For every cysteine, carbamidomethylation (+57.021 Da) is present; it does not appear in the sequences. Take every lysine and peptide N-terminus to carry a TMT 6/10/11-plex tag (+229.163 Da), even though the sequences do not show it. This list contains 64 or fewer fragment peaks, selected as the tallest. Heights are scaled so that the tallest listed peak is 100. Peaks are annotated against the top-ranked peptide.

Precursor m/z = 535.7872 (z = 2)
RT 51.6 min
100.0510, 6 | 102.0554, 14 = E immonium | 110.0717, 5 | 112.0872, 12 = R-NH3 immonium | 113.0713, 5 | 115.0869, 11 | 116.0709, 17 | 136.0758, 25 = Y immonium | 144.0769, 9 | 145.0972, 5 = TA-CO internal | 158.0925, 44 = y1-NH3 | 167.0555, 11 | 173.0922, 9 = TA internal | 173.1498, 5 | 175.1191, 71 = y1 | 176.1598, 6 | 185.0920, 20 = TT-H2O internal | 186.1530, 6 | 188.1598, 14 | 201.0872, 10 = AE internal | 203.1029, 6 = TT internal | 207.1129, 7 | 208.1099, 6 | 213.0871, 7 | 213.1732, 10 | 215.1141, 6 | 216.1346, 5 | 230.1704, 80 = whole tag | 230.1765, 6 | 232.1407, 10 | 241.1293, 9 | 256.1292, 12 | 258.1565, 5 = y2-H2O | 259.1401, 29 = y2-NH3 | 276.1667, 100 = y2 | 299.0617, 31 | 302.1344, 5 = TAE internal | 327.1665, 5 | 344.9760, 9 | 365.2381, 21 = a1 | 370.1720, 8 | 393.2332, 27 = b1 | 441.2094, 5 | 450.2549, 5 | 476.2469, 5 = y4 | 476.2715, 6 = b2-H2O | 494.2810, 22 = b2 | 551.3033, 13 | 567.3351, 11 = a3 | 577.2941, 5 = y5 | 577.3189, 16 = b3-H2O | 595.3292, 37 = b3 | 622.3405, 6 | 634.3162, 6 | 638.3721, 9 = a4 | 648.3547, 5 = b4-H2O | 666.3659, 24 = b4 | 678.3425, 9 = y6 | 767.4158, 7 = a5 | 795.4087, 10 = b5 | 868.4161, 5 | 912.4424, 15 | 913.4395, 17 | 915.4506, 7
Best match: YTTAETR (confidence 99%)
Modified residues: only the fixed ones
Formula: C43[13C]4H76N11[15N]O16
Calculated monoisotopic mass: 1069.5607 Da
Share of listed intensity explained: 68%
Protein match: Probable DNA mismatch repair protein Msh6 (Msh6, Q9VUM0)
Protein positions: 842-848
Protein's organism: Drosophila melanogaster
Order not fixed by the main ion series: none

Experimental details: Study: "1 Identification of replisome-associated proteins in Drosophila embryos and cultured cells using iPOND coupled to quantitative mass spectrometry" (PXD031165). Sampled organism(s): Drosophila melanogaster. Conditions of this sample: material: whole embryos; time: 3-5 h after egg laying (post-MZT); extract: iPOND streptavidin pull-down of EdU-labelled nascent chromatin; multiplexed conditions: EdU pulse and thymidine chase replicates. Proteins were cut into peptides with trypsin. Which fragmentation method? HCD.